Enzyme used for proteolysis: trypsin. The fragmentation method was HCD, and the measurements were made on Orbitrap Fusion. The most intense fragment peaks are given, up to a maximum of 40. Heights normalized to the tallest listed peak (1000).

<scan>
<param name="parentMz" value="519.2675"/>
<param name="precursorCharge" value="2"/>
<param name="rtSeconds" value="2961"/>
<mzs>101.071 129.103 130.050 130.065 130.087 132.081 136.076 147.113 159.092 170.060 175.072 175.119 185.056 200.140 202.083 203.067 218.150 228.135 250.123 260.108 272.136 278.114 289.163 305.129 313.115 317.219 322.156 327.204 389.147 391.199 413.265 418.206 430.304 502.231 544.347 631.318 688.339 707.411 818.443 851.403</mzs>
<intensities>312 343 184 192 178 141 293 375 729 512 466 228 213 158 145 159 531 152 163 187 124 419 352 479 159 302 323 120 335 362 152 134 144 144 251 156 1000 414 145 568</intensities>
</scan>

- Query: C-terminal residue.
  It is lysine (K).

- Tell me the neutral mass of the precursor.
  1036.520 Da, calculated as (m/z − 1.00728) × 2.

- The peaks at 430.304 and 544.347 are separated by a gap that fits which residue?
  The gap equals 114.043 and corresponds to asparagine (N), which has a residue mass of 114.043.

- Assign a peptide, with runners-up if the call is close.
  DSQYNLVAK
Confidence: 99%
Other candidates: none

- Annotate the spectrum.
  218.150 is y(2), 175.072 is a(2), 707.411 is y(6), 147.113 is y(1), 391.199 is YNL internal, 129.103 is y(1)-H2O, 101.071 is immonium Q, 317.219 is y(3), 136.076 is immonium Y, 544.347 is y(5), 185.056 is b(2)-H2O, 130.087 is y(1)-NH3, 313.115 is b(3)-H2O, 203.067 is b(2), 200.140 is y(2)-H2O, 818.443 is y(7)-NH3, 430.304 is y(4), 327.204 is NLV internal
Another precursor seems to contribute: WYGNVENR, charge 2, m/z 519.24; its peaks: 175.119 is y(1), 289.163 is y(2), 418.206 is y(3), 631.318 is y(5), 688.339 is y(6), 851.403 is y(7)